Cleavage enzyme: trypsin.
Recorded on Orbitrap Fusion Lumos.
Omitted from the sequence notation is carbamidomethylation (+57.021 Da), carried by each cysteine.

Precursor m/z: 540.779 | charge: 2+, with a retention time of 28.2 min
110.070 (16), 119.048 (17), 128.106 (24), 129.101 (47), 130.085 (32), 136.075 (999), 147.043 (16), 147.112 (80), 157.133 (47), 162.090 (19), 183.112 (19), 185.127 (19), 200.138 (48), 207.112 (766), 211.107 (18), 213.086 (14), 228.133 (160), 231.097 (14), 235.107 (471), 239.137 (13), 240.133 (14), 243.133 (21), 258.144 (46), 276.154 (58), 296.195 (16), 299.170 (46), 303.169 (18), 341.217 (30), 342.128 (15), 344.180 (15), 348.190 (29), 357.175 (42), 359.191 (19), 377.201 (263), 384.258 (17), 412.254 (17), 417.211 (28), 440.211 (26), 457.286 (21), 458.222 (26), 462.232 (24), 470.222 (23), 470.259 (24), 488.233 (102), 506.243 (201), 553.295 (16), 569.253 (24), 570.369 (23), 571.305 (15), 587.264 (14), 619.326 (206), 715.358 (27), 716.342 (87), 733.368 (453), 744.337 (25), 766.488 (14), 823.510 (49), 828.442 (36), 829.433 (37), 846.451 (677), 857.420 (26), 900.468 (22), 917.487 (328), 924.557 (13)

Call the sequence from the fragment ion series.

Charge 2+ and m/z 540.779 put the neutral mass of the precursor at 1079.543 Da.

y ladder, read from the C-terminal end, beginning with water plus a proton (19.018):
y1 147.112: +128.094 = K
y2 276.154: +129.042 = E
y3 377.201: +101.047 = T
y4 506.243: +129.042 = E
y5 619.326: +113.083 = L/I
y6 733.368: +114.042 = N
y7 846.451: +113.083 = L/I
y8 917.487: +71.036 = A
What is left from the last y ion to MH+: 163.06 = Y

b series, N-terminal end first, starting from the mass of a proton (1.007):
b2 235.107: +234.100 = a gap that may be A + Y, or F + S, or H + P (this step gives no order)
b3 348.190: +113.083 = L/I
b4 462.232: +114.042 = N

With a calculated mass of 1079.550 Da, YALNIETEK is the matched peptide. The mass differences alone cannot distinguish L from I.

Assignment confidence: very high, 99%
Annotated peaks: y1 = 147.112, y2 = 276.154, y3 = 377.201, y4 = 506.243, y5 = 619.326, y6 = 733.368, y7 = 846.451, y8 = 917.487, b2 = 235.107, b3 = 348.190, b4 = 462.232, y1-H2O = 129.101, y1-NH3 = 130.085, y2-H2O = 258.144, y3-H2O = 359.191, y4-H2O = 488.233, y6-H2O = 715.358, y6-NH3 = 716.342, y7-H2O = 828.442, y7-NH3 = 829.433, y8-NH3 = 900.468, a2 = 207.112, int. AL-CO = 157.133, int. AL = 185.127, int. LN-CO = 200.138, int. ET-H2O = 213.086, int. LN = 228.133, int. ET = 231.097, int. IE = 243.133, int. ALN = 299.170, int. LNI = 341.217, int. IET = 344.180, int. NIE = 357.175, int. ALNI = 412.254, int. NIET = 458.222, int. LNIE = 470.259, imm. Y = 136.075